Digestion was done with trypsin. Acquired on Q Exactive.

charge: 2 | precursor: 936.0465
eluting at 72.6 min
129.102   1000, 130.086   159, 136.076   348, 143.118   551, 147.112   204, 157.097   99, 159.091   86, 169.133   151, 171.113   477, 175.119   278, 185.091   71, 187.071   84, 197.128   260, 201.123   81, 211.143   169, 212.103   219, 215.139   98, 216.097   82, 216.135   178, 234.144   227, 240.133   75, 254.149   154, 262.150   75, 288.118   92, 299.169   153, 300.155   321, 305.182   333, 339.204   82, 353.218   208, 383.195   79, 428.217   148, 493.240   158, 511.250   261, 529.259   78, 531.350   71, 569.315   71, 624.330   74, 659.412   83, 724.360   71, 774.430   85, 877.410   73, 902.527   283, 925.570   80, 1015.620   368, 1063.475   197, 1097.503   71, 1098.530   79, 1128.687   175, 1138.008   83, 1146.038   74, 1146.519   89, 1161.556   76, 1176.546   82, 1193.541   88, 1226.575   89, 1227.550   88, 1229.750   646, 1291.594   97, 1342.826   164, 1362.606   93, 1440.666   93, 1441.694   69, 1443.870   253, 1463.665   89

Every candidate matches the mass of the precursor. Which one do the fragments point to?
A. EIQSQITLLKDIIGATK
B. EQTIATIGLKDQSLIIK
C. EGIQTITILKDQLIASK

C fits best.

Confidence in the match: 0.99
Fragment assignments:
y1	147.11
y2	234.14
y3	305.18
y5	531.35
y6	659.41
y7	774.43
y8	902.53
y9	1015.62
y10	1128.69
y11	1229.75
y12	1342.83
y13	1443.87
b2	187.07
b3	300.16
b4	428.22
b5	529.26
y1-H2O	129.10
y1-NH3	130.09
y2-H2O	216.14
b5-H2O	511.25
b6-H2O	624.33
int GIQ	299.17